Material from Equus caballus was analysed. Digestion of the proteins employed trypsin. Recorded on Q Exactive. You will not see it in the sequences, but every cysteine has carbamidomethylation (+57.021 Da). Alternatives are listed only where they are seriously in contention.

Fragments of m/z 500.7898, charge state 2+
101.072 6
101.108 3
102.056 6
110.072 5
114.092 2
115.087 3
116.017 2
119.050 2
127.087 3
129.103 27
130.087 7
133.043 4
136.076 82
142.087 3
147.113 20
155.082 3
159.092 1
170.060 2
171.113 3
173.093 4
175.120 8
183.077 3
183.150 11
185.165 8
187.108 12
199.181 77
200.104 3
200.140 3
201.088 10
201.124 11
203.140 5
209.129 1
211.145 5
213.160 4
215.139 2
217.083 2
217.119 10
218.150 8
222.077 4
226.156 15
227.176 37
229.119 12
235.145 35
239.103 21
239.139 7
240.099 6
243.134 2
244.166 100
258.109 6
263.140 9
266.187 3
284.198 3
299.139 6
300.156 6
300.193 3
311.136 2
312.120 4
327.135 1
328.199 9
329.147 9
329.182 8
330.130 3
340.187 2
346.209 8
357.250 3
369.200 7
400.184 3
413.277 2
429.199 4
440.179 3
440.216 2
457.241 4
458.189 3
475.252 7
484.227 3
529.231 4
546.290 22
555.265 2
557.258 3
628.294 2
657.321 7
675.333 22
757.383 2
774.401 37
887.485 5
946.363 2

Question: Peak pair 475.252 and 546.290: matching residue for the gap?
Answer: The match is alanine (A): gap 71.038, residue mass 71.037.

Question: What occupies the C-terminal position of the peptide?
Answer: K, lysine.

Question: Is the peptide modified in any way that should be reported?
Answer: The answer is no.

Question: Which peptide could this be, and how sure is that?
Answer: {"LLVEAEQAK": "confident"}

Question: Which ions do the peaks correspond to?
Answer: [(199.181, "a2"), (227.176, "b2"), (774.401, "y7"), (129.103, "y1-H2O"), (675.333, "y6"), (546.290, "y5"), (147.113, "y1"), (201.124, "y2-NH3"), (329.147, "int. AEQ"), (328.199, "y3-H2O"), (329.182, "y3-NH3"), (346.209, "y3"), (218.150, "y2"), (130.087, "y1-NH3"), (475.252, "y4"), (657.321, "y6-H2O"), (300.156, "int. VEA"), (102.056, "immonium E"), (101.072, "immonium Q"), (887.485, "y8"), (429.199, "int. VEAE"), (312.120, "int. EAE-H2O"), (457.241, "y4-H2O"), (330.130, "int. EAE"), (458.189, "int. EAEQ"), (400.184, "int. AEQA"), (101.108, "immonium K"), (200.140, "y2-H2O"), (311.136, "int. AEQ-H2O")]